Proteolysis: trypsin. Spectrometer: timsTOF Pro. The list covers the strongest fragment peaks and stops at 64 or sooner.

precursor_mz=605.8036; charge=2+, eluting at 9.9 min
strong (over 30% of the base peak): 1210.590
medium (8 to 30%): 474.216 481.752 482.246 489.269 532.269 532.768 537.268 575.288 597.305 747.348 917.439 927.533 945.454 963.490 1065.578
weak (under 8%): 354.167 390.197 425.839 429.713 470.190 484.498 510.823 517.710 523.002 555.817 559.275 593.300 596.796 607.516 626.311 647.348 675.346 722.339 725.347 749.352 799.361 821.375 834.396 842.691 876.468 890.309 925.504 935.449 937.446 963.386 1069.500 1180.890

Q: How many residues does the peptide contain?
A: A total of 10 residues.

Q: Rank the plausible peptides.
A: FTSKEEVNEK (firm, 99%)

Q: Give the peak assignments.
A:
390.20	y3
489.27	y4
747.35	y6
481.75	y8^2
532.27	y9^2
593.30	b5
722.34	b6
935.45	b8
429.71	y7-NH3^2
945.45	y8-NH3
575.29	b5-H2O
917.44	b8-H2O
596.80	prec-H2O^2